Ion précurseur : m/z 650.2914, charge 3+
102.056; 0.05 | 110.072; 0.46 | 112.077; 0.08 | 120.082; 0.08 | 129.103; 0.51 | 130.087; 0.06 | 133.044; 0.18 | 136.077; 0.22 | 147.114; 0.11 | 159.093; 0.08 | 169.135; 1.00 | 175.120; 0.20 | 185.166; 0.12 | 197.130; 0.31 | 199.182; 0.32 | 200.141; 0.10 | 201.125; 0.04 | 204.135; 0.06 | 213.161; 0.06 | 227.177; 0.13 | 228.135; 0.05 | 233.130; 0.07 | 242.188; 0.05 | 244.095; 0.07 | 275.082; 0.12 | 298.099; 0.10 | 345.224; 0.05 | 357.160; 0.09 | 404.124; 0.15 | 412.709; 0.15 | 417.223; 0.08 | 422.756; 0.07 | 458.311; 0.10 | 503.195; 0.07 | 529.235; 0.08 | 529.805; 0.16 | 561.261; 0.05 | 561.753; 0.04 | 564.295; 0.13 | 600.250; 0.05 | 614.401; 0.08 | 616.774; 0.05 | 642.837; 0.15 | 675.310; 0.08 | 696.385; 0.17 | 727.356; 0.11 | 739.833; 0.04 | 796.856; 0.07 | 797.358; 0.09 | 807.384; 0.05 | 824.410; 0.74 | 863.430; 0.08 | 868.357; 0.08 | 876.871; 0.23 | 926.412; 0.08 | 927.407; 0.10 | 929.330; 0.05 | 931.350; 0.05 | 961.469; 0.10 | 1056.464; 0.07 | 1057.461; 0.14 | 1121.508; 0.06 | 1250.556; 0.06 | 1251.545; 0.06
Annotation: 102.056 -> Imm-E | 110.072 -> Imm-H | 120.082 -> Imm-F | 133.044 -> Imm-C(cam) | 136.077 -> Imm-Y | 169.135 -> a2 | 175.120 -> y1 | 197.130 -> b2 | 244.095 -> NQ(+0.98) internal | 275.082 -> C(+57.02)N internal | 298.099 -> C(+57.02)H internal | 357.160 -> b3 | 404.124 -> C(+57.02)NQ(+0.98) internal | 412.709 -> y6^2 | 417.223 -> y3 | 503.195 -> VC(+57.02)NQ(+0.98) internal | 564.295 -> y4 | 600.250 -> b5 | 616.774 -> y9-18^2 | 675.310 -> y10^2 | 727.356 -> y5 | 739.833 -> y11^2 | 796.856 -> y12^2 | 797.358 -> y12^2 iso1 | 807.384 -> y6-17 | 824.410 -> y6 | 868.357 -> y13-17^2 | 876.871 -> y13^2 | 926.412 -> y14^2 | 961.469 -> y7 | 1121.508 -> y8 | 1250.556 -> y9
ID: PVC(+57.02)NQ(+0.98)VEC(+57.02)HPYFNQR (prob. 0.90); PVC(+57.02)N(+0.98)QVEC(+57.02)HPYFNQR (prob. 0.10)
Localization is not certain.
Precursor mass error: +8.6 ppm
Order taken from the database: N13-Q14

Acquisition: The sample was sourced from Homo sapiens. The sample: method: Q Exactive, LC-MS/MS. For digestion, trypsin was used. Fragmentation by HCD.